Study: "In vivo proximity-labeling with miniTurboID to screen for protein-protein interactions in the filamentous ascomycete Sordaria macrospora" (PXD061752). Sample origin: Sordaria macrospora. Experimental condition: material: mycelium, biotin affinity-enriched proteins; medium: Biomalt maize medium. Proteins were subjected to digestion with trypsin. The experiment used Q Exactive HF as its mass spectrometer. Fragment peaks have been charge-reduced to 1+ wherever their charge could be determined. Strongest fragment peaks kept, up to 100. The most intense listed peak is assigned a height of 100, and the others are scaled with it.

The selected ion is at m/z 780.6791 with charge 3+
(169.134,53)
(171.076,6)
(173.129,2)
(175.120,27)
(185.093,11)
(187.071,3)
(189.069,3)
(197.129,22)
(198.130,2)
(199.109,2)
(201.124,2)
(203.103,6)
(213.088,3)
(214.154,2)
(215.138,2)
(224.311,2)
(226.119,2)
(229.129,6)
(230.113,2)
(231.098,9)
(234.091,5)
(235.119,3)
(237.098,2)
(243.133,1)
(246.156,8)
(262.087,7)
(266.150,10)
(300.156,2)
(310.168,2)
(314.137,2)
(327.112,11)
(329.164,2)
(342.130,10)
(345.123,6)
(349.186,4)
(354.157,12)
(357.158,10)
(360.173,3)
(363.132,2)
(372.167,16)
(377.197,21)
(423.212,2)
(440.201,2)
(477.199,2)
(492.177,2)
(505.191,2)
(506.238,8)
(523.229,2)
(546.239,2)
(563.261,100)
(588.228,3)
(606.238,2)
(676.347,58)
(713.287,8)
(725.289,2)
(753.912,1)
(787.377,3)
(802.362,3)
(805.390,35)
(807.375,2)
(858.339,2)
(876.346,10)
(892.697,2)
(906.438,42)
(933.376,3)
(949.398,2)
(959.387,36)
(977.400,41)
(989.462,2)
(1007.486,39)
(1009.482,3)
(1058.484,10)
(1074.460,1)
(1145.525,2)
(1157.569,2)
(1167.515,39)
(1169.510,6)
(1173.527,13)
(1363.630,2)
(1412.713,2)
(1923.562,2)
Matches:
#1 FSHPEDYTPVC[Carbamidomethyl]TTELGEMAR [near certain, 99%]
Theoretical neutral mass: 2339.0198 Da
Precursor mass error: -1.9 ppm
Matched intensity: 87%
Cleavages seen: 15 of 19
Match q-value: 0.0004
Protein: Thioredoxin domain-containing protein (SMACR_07435, A0A8S8ZLW2)
Position in protein: 42-61
Ion assignments: 175.120: y1; 246.156: y2; 377.197: y3; 506.238: y4; 563.261: y5; 676.347: y6; 805.390: y7; 906.438: y8; 1007.486: y9; 1167.515: y10; 1363.630: y12; 372.167: b3; 713.287: b6; 876.346: b7; 977.400: b8; 1074.460: b9; 1173.527: b10; 229.129: y2-NH3; 360.173: y3-NH3; 546.239: y5-NH3; 787.377: y7-H2O; 989.462: y9-H2O; 354.157: b3-H2O; 858.339: b7-H2O; 959.387: b8-H2O; 1145.525: a10; 169.134: internal-PV-CO; 185.093: internal-TT-H2O; 187.071: internal-GE; 197.129: internal-PV; 199.109: internal-TP; 203.103: internal-TT; 213.088: internal-TE-H2O; 215.138: internal-EL-CO; 231.098: internal-TE; 234.091: internal-C[Carbamidomethyl]T-CO; 235.119: internal-HP; 243.133: internal-EL; 262.087: internal-C[Carbamidomethyl]T; 300.156: internal-ELG; 342.130: internal-PED; 345.123: internal-C[Carbamidomethyl]TT-H2O; 357.158: internal-PVC[Carbamidomethyl]; 363.132: internal-C[Carbamidomethyl]TT; 477.199: internal-DYTP; 492.177: internal-C[Carbamidomethyl]TTE; 505.191: internal-PEDY; 606.238: internal-PEDYT; 198.130: internal-PV isotope